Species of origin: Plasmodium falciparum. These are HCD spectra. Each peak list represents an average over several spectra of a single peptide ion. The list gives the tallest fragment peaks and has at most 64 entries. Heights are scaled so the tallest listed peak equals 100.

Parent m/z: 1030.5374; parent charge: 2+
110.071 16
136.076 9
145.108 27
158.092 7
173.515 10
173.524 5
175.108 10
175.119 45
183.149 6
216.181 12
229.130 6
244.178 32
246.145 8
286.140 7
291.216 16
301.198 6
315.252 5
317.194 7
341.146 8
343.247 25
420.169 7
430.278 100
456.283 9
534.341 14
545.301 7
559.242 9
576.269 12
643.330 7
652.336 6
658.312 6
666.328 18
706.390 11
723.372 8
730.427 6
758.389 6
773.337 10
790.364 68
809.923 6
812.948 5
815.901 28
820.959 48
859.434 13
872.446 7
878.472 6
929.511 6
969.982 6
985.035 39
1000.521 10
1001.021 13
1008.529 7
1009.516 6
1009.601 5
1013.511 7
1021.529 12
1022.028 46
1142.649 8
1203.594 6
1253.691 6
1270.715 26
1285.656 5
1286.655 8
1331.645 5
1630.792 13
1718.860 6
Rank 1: [+144.1021]-C[+57.0215]DRVDQLTAQLADLAAR
Match probability: 0.99
Modified residues: an iTRAQ 4-plex tag on the N-terminus and carbamidomethylation on C1 | Molecular formula: C82[13C]3H146N27[15N]O29S | Calculated mass: 2059.0602 Da | Matched intensity: 59% | Bonds covered: 11 of 16 | Order not shown by the fragments: V4-D5, L7-A9, L11-A12
Peak labels:
- 430.278: y4
- 790.364: b5
- 820.959: y15++
- 1022.028: precursor-NH3++
- 175.119: y1
- 815.901: b13++
- 145.108: whole tag
- 1270.715: y12
- 666.328: b10++
- 1630.792: b13
- 1021.529: precursor-H2O++
- 576.269: b3
- 773.337: b5-NH3
- 559.242: b3-NH3
- 1142.649: y11
- 872.446: b14++
- 317.194: y3
- 158.092: y1-NH3
- 420.169: b2
- 545.301: y5
- 658.312: b4-NH3
- 1203.594: b9
- 229.130: y2-NH3
- 1253.691: y12-NH3
- 878.472: y16++
- 758.389: b12++
- 1331.645: b10